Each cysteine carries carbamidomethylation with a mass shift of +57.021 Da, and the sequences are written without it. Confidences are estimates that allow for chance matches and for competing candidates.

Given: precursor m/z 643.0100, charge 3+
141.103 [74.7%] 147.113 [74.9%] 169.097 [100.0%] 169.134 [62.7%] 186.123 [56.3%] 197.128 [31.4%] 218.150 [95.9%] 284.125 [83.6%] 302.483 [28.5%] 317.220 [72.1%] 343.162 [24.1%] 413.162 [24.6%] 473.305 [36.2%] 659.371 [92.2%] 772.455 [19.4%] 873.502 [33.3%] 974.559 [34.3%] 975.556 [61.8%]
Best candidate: VPADENAAGKTTIADGVVAK (high, 90%)
PTMs: none
Theoretical neutral mass: 1926.0058 Da
Error: +1.2 ppm
Matched intensity: 89%
Cleavages seen: 9 of 19
Source protein: Asp23/Gls24 family envelope stress response protein (F6W70_00595, A0AAD3ZZ12)
Measured neutral mass: 1926.008 Da
Marked peaks:
internal PA-28	141.103
y1	147.113
internal PA	169.097
a2	169.134
internal GK	186.123
b2	197.128
y2	218.150
internal PAD	284.125
y3	317.220
internal ADGV	343.162
y5	473.305
y7	659.371
y8	772.455
y9	873.502
y10	974.559

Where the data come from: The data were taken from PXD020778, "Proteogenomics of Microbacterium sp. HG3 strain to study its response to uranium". Origin (species): Microbacterium sp. Experimental condition: strain: HG3. Protein cleavage by trypsin. Instrument used: Q Exactive HF.